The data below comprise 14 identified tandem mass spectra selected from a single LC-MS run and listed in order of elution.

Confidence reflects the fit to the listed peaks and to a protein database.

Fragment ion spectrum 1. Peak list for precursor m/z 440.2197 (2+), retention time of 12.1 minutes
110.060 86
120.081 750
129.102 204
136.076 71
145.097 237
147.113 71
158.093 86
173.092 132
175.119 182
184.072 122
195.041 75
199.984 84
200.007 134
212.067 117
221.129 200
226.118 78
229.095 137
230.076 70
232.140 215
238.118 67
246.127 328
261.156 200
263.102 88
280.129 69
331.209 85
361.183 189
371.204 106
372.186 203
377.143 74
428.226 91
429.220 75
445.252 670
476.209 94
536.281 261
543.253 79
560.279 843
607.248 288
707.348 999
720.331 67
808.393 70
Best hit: ATFDNVGR 0.99
Modified residues: none
Theoretical neutral mass: 878.4246 Da
Bond coverage: 7 of 7
Precursor neutral mass: 878.425 Da
Order not fixed by the main ion series: none
Annotated peaks:
175.119 y1
232.140 y2
331.209 y3
445.252 y4
560.279 y5
707.348 y6
808.393 y7
173.092 b2
158.093 y1-NH3
428.226 y4-NH3
543.253 y5-NH3
145.097 a2
230.076 int(DN)
263.102 int(FD)
377.143 int(FDN)
120.081 imm(F)
Another precursor seems to contribute: C(+57.02)LMDEGR (2+), giving y3 361.183, y4 476.209, y5 607.248, y6 720.331

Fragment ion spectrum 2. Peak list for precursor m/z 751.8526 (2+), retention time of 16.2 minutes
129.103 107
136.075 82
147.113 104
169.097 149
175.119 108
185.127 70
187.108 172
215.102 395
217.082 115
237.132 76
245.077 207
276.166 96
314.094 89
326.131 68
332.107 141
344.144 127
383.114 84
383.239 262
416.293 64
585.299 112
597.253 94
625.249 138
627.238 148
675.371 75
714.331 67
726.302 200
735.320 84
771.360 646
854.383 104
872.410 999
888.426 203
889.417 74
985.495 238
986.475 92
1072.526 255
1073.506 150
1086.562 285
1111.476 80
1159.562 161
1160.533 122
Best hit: VDESSLTGESDHVK 0.99
Modified residues: none
Theoretical neutral mass: 1501.6896 Da
Bond coverage: 9 of 13
Precursor neutral mass: 1501.691 Da
Order not fixed by the main ion series: V1-D2, G8-E9, S10-D11, H12-V13
Annotated peaks:
147.113 y1
383.239 y3
585.299 y5
771.360 y7
872.410 y8
985.495 y9
1072.526 y10
1159.562 y11
215.102 b2
344.144 b3
129.103 y1-H2O
326.131 b3-H2O
187.108 a2
217.082 int(ES)
237.132 int(HV)
245.077 int(DE)
332.107 int(DES)

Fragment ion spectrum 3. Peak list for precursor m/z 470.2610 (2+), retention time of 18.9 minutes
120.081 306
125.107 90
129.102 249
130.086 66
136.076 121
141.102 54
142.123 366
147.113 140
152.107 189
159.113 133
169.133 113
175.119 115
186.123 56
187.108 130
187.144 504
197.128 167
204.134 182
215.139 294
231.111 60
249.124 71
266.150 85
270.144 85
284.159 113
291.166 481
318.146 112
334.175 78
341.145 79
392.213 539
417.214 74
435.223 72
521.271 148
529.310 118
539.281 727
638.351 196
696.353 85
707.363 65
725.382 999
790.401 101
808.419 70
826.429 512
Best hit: LTSVFTSGK 0.99
Modified residues: none
Theoretical neutral mass: 938.5073 Da
Bond coverage: 8 of 8
Precursor neutral mass: 938.507 Da
Order not fixed by the main ion series: none
Annotated peaks:
147.113 y1
204.134 y2
291.166 y3
392.213 y4
539.281 y5
270.144 y5++
638.351 y6
725.382 y7
826.429 y8
215.139 b2
129.102 y1-H2O
130.086 y1-NH3
186.123 y2-H2O
187.108 y2-NH3
521.271 y5-H2O
808.419 y8-H2O
197.128 b2-H2O
284.159 b3-H2O
187.144 a2
231.111 int(FT-H2O)
249.124 int(FT)
334.175 int(SVF)
435.223 int(TSVF)
120.081 imm(F)

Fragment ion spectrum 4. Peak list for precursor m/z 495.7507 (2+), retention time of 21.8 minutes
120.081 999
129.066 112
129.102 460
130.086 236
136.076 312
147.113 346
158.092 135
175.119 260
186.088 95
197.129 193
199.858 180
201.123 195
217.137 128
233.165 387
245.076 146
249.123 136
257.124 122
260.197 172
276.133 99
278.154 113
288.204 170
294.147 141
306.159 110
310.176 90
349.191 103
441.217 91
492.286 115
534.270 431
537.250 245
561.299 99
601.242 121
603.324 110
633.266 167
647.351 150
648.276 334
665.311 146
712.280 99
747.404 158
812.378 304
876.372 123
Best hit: EDVLGQAMK 0.99
Modified residues: none
Theoretical neutral mass: 989.4852 Da
Bond coverage: 6 of 8
Precursor neutral mass: 989.487 Da
Order not fixed by the main ion series: E1-D2, G5-Q6
Annotated peaks:
147.113 y1
278.154 y2
349.191 y3
534.270 y5
647.351 y6
245.076 b2
129.102 y1-H2O
130.086 y1-NH3

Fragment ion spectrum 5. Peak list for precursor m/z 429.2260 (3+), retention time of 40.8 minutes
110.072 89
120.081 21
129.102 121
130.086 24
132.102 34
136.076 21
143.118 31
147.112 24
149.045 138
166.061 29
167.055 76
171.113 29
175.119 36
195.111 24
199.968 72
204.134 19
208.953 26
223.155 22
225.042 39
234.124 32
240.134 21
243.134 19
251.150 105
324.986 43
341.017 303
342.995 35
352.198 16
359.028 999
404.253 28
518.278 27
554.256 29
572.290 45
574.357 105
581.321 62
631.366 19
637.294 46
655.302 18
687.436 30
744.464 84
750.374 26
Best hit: LHTSDTLKEEL 0.99
Modified residues: none
Theoretical neutral mass: 1284.6561 Da
Bond coverage: 6 of 10
Precursor neutral mass: 1284.656 Da
Order not fixed by the main ion series: L1-H2, S4-D5, K8-E10
Annotated peaks:
132.102 y1
518.278 y4
631.366 y5
251.150 b2
352.198 b3
554.256 b5
655.302 b6
243.134 y2-H2O
637.294 b6-H2O
750.374 b7-H2O
223.155 a2
110.072 imm(H)

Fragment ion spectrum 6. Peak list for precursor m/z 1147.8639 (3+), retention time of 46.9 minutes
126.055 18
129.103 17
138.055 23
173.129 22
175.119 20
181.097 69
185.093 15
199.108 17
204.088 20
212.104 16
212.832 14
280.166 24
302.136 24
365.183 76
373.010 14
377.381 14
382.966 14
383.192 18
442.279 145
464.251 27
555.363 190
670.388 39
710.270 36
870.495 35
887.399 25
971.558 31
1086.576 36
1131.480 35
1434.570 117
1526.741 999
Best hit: SIQGEDKEEDSSEPSPTVPNNDDTSIDLPAVR 0.90
Modified residues: none
Theoretical neutral mass: 3440.5703 Da
Bond coverage: 11 of 31
Precursor neutral mass: 3440.570 Da
Order not fixed by the main ion series: S1-E8, E9-D10, S11-E13, P14-V18, P19-D22, S25-I26, P29-V31
Annotated peaks:
175.119 y1
442.279 y4
555.363 y5
670.388 y6
870.495 y8
971.558 y9
1086.576 y10
1526.741 y14
887.399 b8
1131.480 b10
1434.570 b13
173.129 a2
181.097 int(PT-H2O)
185.093 int(PS)
199.108 int(PT)
212.104 int(PN)
383.192 int(PSPT)

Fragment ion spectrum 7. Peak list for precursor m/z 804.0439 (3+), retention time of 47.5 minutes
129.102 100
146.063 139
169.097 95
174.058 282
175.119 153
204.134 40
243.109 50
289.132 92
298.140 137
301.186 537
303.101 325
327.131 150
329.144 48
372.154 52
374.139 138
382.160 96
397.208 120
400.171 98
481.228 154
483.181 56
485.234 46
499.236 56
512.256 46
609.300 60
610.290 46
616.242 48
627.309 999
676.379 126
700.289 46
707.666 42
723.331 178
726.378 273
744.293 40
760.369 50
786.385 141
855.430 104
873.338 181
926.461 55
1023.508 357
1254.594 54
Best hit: (+42.01)-MEAQNQEIVASGSPAEVPNDPGK 0.99
Modified residues: acetylation on the N-terminus
Theoretical neutral mass: 2409.1118 Da
Bond coverage: 13 of 22
Precursor neutral mass: 2409.110 Da
Order not fixed by the main ion series: Q4-N5, I8-A10, S11-S13, A15-E16, P18-D20, G22-K23
Annotated peaks:
204.134 y2
301.186 y3
627.309 y6
726.378 y7
926.461 y9
1023.508 y10
512.256 y10++
1254.594 y13
174.058 b1
303.101 b2
374.139 b3
616.242 b5
744.293 b6
873.338 b7
129.102 y1-H2O
609.300 y6-H2O
146.063 a1
169.097 int(PA)
243.109 int(QN)
298.140 int(PAE)
327.131 int(PND)
329.144 int(EAQ)
372.154 int(NQE)
397.208 int(PAEV)
485.234 int(NQEI)

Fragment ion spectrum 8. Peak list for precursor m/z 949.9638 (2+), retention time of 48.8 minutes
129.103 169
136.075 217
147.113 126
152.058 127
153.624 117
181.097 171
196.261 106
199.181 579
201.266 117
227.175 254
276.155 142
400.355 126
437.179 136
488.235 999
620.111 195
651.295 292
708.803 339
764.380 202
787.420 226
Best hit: IIYC(+57.02)ATQDGIIYPDEK 0.90
Modified residues: carbamidomethylation on C4
Theoretical neutral mass: 1897.9132 Da
Bond coverage: 6 of 15
Precursor neutral mass: 1897.913 Da
Order not fixed by the main ion series: Y3-I10, P13-D14
Annotated peaks:
147.113 y1
276.155 y2
488.235 y4
651.295 y5
764.380 y6
227.175 b2
129.103 y1-H2O
199.181 a2
136.075 imm(Y)

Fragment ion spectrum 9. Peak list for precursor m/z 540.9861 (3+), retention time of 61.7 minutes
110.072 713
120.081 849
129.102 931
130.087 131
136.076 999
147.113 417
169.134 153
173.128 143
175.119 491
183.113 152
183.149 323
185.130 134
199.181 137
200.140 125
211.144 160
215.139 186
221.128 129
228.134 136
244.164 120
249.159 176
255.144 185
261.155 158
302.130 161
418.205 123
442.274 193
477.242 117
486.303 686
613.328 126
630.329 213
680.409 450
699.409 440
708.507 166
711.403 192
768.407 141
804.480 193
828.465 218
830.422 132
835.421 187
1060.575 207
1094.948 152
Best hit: KNNLPILENVTLPR 0.90
Modified residues: none
Theoretical neutral mass: 1619.9359 Da
Bond coverage: 4 of 13
Precursor neutral mass: 1619.936 Da
Order not fixed by the main ion series: K1-I6, L7-E8, N9-V10, T11-P13
Annotated peaks:
175.119 y1
486.303 y4
699.409 y6
680.409 b6
255.144 y2-NH3

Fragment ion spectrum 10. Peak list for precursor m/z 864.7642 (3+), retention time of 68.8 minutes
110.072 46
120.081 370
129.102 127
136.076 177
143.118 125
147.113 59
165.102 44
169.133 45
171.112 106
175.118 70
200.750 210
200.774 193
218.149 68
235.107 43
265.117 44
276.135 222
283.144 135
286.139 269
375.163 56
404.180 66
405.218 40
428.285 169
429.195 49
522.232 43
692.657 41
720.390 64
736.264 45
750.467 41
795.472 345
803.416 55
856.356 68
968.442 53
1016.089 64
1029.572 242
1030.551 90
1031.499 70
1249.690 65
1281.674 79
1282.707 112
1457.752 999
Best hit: GLDFYGATYFPTETPHPAAQPLAK 0.90
Modified residues: none
Theoretical neutral mass: 2591.2696 Da
Bond coverage: 7 of 23
Precursor neutral mass: 2591.271 Da
Order not fixed by the main ion series: G1-L2, F4-T14, P15-H16, P17-Q20, P21-L22
Annotated peaks:
147.113 y1
218.149 y2
428.285 y4
795.472 y8
1029.572 y10
171.112 b2
286.139 b3
129.102 y1-H2O
720.390 y14-H2O++
143.118 a2
265.117 int(TY)
429.195 int(PTET)
110.072 imm(H)
120.081 imm(F)
136.076 imm(Y)

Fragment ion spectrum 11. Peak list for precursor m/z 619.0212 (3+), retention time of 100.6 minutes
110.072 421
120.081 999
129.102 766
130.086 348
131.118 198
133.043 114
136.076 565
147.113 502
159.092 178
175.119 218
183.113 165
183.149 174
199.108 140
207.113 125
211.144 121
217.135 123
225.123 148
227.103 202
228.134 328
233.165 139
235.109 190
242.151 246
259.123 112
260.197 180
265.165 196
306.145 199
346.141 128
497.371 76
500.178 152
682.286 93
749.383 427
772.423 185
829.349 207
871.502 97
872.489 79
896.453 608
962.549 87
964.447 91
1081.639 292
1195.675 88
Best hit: LQYAAINPIVHLDFIK 0.90
Modified residues: none
Theoretical neutral mass: 1854.0404 Da
Bond coverage: 6 of 15
Precursor neutral mass: 1854.042 Da
Order not fixed by the main ion series: L1-Q2, Y3-I6, P8-I9, V10-F14
Annotated peaks:
147.113 y1
260.197 y2
871.502 y7
1081.639 y9
1195.675 y10
242.151 b2
129.102 y1-H2O
130.086 y1-NH3
225.123 b2-NH3
183.149 int(PI-CO)
207.113 int(YA-CO)
211.144 int(PI)
228.134 int(IN)
235.109 int(YA)
306.145 int(YAA)
110.072 imm(H)
120.081 imm(F)
136.076 imm(Y)

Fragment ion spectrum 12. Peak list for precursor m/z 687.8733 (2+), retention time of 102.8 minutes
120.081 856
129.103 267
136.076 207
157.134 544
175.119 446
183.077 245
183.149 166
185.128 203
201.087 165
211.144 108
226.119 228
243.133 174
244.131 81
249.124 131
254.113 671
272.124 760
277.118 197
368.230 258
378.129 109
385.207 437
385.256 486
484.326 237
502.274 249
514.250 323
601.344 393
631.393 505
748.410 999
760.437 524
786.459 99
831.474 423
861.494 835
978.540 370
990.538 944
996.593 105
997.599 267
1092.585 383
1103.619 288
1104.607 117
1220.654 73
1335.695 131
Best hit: (+42.01)-ASALELFVNNVR 0.99
Modified residues: acetylation on the N-terminus
Theoretical neutral mass: 1373.7303 Da
Bond coverage: 8 of 11
Precursor neutral mass: 1373.732 Da
Order not fixed by the main ion series: A1-S2, N9-V11
Annotated peaks:
175.119 y1
502.274 y4
601.344 y5
748.410 y6
861.494 y7
990.538 y8
1103.619 y9
201.087 b2
272.124 b3
385.207 b4
514.250 b5
183.077 b2-H2O
254.113 b3-H2O
244.131 a3
243.133 int(LE)
120.081 imm(F)
Another precursor seems to contribute: ALDDFYDKNFAEFVPLR (3+), giving b2 185.128, y3 385.256, y4 484.326, y5 631.393, y6 760.437, y7 831.474, y8 978.540, y9 1092.585

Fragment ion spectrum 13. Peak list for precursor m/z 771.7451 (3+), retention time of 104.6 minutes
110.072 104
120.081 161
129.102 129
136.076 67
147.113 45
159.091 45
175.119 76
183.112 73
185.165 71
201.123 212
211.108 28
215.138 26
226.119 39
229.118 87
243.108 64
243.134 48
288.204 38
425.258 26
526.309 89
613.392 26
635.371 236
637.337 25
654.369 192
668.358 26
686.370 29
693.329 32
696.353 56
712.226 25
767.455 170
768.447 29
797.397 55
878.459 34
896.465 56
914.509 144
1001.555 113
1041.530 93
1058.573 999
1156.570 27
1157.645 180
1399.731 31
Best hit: EVLDKETVNQVGSFIQTHLR 0.99
Modified residues: none
Theoretical neutral mass: 2312.2125 Da
Bond coverage: 11 of 19
Precursor neutral mass: 2312.213 Da
Order not fixed by the main ion series: E1-V2, L3-Q10
Annotated peaks:
175.119 y1
288.204 y2
425.258 y3
526.309 y4
654.369 y5
767.455 y6
914.509 y7
1001.555 y8
1058.573 y9
1157.645 y10
229.118 b2
1156.570 b10
1399.731 b13
637.337 y5-NH3
1041.530 y9-NH3
211.108 b2-H2O
696.353 b6-H2O
797.397 b7-H2O
896.465 b8-H2O
201.123 a2
243.108 int(NQ)
110.072 imm(H)
120.081 imm(F)

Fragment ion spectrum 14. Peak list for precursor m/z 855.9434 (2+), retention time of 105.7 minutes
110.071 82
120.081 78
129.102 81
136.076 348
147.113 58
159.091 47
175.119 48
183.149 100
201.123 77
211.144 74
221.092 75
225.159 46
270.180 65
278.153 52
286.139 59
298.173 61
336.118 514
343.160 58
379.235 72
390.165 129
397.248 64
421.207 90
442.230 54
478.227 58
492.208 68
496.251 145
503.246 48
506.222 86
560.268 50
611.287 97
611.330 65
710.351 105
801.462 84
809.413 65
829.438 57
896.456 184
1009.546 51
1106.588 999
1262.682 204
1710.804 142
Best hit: YGDIGVPLSVVDAFMK 0.99
Modified residues: none
Theoretical neutral mass: 1709.8698 Da
Bond coverage: 13 of 15
Precursor neutral mass: 1709.872 Da
Order not fixed by the main ion series: Y1-G2, A13-F14
Annotated peaks:
147.113 y1
278.153 y2
496.251 y4
611.287 y5
710.351 y6
809.413 y7
896.456 y8
1009.546 y9
1106.588 y10
1262.682 y12
221.092 b2
336.118 b3
506.222 b5
129.102 y1-H2O
478.227 a5
183.149 int(PL-CO)
201.123 int(LS)
211.144 int(PL)
270.180 int(IGV)
286.139 int(GDI)
298.173 int(PLS)
343.160 int(GDIG)
120.081 imm(F)
136.076 imm(Y)

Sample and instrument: Sample source (organism): Apis mellifera. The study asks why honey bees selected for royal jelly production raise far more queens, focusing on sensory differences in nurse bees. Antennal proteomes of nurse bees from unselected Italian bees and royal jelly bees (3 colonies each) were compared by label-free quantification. Proteins were subjected to digestion with trypsin. MS used: Q Exactive.